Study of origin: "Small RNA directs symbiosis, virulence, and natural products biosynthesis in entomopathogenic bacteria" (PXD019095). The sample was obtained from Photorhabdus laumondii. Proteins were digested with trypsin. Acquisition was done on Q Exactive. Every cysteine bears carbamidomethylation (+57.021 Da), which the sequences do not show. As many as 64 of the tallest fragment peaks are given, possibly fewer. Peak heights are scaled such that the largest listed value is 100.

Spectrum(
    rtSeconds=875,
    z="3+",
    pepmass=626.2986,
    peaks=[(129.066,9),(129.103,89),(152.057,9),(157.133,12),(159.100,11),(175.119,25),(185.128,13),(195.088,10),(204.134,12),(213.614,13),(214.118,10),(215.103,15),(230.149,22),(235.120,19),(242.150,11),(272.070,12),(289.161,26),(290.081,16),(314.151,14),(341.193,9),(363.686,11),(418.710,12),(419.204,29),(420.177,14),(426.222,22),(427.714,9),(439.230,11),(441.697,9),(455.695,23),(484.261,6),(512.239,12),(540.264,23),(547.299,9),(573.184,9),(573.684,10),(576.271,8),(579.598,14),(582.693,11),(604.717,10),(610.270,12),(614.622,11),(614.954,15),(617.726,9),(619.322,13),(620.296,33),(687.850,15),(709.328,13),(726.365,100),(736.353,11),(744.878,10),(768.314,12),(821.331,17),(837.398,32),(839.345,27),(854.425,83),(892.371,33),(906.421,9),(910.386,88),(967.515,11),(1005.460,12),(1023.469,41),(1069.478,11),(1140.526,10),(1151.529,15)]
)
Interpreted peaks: 726.365 y7 | 910.386 b9 | 854.425 y8 | 1023.469 b10 | 620.296 prec-H2O^3 | 892.371 b9-H2O | 837.398 y8-NH3 | 419.204 y8-NH3^2 | 839.345 b8 | 289.161 y3 | 175.119 y1 | 455.695 b9^2 | 540.264 y5 | 426.222 y4 | 821.331 b8-H2O | 290.081 b2 | 1151.529 b11 | 687.850 y14^2 | 420.177 b8^2 | 314.151 y6^2 | 213.614 y4^2 | 709.328 y7-NH3 | 185.128 AI internal | 619.322 y13^2 | 768.314 b7 | 1005.460 b10-H2O | 610.270 y6-NH3 | 512.239 b10^2 | 272.070 b2-H2O | 157.133 AI-CO internal | 418.710 y8-H2O^2 | 967.515 y9 | 242.150 IQ internal | 363.686 y7^2 | 736.353 y15-NH3^2 | 195.088 HG internal | 744.878 y15^2 | 214.118 VN internal | 129.066 GA internal | 427.714 y8^2 | 576.271 b11^2 | 484.261 y9^2
Peptide call: ECVNHGAAAIQVSNHGGR [near certain, 99%]
Mods: only the fixed ones
Calculated monoisotopic mass: 1875.8758 Da
Precursor error: -1.0 ppm
Explained intensity: 73%
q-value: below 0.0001
Species: Photorhabdus laumondii
Observed mass: 1875.874 Da